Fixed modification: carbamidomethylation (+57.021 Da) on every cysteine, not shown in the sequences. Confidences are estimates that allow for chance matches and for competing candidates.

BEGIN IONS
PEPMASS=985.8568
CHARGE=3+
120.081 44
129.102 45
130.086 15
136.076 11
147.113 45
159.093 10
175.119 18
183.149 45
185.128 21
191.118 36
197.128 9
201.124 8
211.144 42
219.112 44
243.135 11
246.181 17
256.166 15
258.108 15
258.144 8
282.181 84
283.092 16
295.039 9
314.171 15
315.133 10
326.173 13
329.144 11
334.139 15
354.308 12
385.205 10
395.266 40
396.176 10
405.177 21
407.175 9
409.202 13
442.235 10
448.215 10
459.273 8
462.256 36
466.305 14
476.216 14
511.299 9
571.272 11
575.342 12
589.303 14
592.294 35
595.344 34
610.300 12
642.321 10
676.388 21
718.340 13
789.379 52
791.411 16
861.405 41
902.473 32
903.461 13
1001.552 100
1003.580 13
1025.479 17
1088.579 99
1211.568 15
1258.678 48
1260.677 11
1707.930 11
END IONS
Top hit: AFADALEAIPLALAENSGLSPIDTLSEVK
Estimated probability: 99%
Modified residues: none; Calculated monoisotopic mass: 2954.5488 Da; Bonds covered: 16 of 28; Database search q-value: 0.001
Ions assigned: y1 147.113, y2 246.181, y4 462.256, y5 575.342, y6 676.388, y7 791.411, y9 1001.552, y10 1088.579, y12 1258.678, b2 219.112, b4 405.177, b5 476.216, b6 589.303, b7 718.340, b8 789.379, b9 902.473, y1-18 129.102, y1-17 130.086, a2 191.118, internal IP-28 183.149, internal AL 185.128, internal LS 201.124, internal IP 211.144, internal LE 243.135, internal ALA 256.166, internal ADA 258.108, internal SGL 258.144, internal AIP 282.181, internal ALE 314.171, internal AEN 315.133, internal PID 326.173, internal FAD 334.139, internal ALEA 385.205, internal AIPL 395.266, internal PLALA 466.305, internal PLALAE 595.344, Imm-F 120.081

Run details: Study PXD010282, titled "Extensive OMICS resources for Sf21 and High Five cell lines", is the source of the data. Species listed for the study: Spodoptera frugiperda and Trichoplusia ni. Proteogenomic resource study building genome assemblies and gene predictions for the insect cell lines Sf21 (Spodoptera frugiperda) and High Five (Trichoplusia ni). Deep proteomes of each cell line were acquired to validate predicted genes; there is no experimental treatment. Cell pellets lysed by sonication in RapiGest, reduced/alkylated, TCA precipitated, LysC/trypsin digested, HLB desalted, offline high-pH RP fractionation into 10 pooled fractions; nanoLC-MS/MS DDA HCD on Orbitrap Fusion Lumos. Experimental condition: strain: Sf21; material: cells; extract: tryptic peptides, high pH reversed-phase prefractionated; method: MaxQuant Andromeda peak list, HCD FTMS. The protease here was trypsin. These are deconvoluted peaks, so an ion of higher charge, the precursor included, can appear at its 1+ m/z.